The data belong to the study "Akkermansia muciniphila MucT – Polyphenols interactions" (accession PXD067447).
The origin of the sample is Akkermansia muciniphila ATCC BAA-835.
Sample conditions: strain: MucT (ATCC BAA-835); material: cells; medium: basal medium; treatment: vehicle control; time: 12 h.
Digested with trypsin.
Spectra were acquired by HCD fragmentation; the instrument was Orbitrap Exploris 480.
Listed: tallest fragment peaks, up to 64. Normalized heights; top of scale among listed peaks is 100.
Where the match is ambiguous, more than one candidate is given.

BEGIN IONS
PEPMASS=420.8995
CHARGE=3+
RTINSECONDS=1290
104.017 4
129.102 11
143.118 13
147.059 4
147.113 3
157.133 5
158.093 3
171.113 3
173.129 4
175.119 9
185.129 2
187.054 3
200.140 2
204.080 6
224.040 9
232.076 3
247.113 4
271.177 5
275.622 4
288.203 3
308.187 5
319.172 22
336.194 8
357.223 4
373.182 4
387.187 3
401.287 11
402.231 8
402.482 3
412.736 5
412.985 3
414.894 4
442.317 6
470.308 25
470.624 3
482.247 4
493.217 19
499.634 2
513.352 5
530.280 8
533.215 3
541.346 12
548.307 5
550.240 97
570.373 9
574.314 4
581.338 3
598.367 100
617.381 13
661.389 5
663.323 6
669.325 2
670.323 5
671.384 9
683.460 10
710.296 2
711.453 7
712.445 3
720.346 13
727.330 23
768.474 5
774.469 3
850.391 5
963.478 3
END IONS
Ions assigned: internal GI-CO 143.118 | internal LA-CO 157.133 | y1-NH3 158.093 | internal GI 171.113 | y1 175.119 | internal LA 185.129 | internal GC[Propionamide]-CO 204.080 | internal GC[Propionamide] 232.076 | y4++ 247.113 | b5++ 271.177 | y5++ 275.622 | y3 319.172 | b3 357.223 | y8-H2O++ 387.187 | precursor-H2O+++ 414.894 | a4 442.317 | b4 470.308 | y4 493.217 | a5 513.352 | y5-NH3 533.215 | b5 541.346 | y5 550.240 | a6 570.373 | b6-NH3 581.338 | b6 598.367 | y6 663.323 | a7 683.460 | b7 711.453 | y7 720.346 | b8 768.474
Likeliest peptide: RLSLAGIGC[Propionamide]GSR
Reliability: 90%
PTMs: propionamide on C9 | Mass error: -0.1 ppm | Intensity explained: 69% | Bonds covered: 8 of 11